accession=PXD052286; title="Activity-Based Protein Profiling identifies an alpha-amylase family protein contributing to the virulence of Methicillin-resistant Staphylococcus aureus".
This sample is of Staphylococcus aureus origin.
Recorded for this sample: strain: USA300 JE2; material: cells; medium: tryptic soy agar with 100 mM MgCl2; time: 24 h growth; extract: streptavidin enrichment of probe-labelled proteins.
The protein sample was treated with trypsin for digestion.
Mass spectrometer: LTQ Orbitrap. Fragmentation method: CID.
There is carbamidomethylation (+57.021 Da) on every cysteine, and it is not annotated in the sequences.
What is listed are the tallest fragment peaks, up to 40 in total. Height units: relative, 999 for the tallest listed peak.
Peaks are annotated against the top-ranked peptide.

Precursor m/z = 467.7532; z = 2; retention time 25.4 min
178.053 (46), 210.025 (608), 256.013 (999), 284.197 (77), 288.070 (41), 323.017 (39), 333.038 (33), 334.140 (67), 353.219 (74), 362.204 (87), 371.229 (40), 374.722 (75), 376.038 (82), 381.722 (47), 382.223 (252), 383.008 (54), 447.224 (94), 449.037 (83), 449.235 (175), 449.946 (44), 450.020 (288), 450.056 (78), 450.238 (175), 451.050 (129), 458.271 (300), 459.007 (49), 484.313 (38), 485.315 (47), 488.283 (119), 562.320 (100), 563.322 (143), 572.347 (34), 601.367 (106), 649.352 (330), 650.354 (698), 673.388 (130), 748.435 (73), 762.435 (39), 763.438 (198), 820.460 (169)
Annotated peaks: 488.283: y4, 601.367: y5 +I, 748.435: y6 +F, 374.722: y6(2+), 334.140: b3 +DAF, 447.224: b4 +I
Top candidate: DAFIINNK (fairly high)
PTMs: none | Formula: C42H67N11O13 | Monoisotopic mass: 933.4920 Da | Bond coverage: 3 of 7 | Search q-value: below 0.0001 | Observed mass: 933.492 Da | Order taken from the database: D1-A2, I5-K8